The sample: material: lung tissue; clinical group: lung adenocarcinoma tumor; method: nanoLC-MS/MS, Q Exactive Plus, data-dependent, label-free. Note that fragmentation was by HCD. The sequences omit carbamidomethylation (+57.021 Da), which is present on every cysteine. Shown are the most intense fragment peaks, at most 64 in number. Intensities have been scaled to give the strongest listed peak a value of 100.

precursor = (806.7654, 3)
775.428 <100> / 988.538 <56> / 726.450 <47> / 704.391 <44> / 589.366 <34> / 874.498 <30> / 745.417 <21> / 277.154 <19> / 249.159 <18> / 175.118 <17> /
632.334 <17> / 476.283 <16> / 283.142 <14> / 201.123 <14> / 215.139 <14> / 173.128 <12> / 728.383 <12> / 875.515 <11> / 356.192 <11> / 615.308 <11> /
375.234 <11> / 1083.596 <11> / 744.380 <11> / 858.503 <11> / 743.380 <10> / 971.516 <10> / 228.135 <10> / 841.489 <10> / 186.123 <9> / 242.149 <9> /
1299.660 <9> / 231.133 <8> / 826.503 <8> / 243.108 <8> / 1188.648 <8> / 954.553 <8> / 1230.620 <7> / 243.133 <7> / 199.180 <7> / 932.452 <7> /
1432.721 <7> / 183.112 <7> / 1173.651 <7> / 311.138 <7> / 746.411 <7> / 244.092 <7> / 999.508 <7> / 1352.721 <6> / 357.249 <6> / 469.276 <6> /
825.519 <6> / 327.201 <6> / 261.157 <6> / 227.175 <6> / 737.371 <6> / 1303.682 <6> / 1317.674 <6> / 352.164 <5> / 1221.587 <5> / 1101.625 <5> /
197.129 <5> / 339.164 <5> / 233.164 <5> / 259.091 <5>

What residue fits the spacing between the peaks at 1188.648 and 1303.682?
The residue matching the gap of 115.034 is aspartate (D), residue mass 115.027.

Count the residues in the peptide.
The peptide is 21 residues long.

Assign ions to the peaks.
[(175.12, "y1"), (375.23, "y3"), (476.28, "y4"), (589.37, "y5"), (704.39, "y6"), (775.43, "y7"), (874.50, "y8"), (988.54, "y9"), (1101.63, "y10"), (1188.65, "y11"), (1303.68, "y12"), (1432.72, "y13"), (277.15, "b2"), (632.33, "b5"), (745.42, "b6"), (858.50, "b7"), (1230.62, "b10"), (1317.67, "b11"), (971.52, "y9-NH3"), (1083.60, "y10-H2O"), (615.31, "b5-NH3"), (841.49, "b7-NH3"), (1299.66, "b11-H2O"), (249.16, "a2"), (173.13, "SL-CO internal"), (183.11, "SL-H2O internal"), (197.13, "LT-H2O internal"), (199.18, "LL-CO internal"), (201.12, "SL internal"), (215.14, "LT internal"), (227.18, "LL internal"), (228.14, "LN internal"), (242.15, "QL internal"), (243.11, "NQ internal"), (327.20, "LNV internal"), (356.19, "LNQ internal"), (469.28, "LNQL internal")]

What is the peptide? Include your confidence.
IYLNQLLQEDSLNVADLTSLR (secure)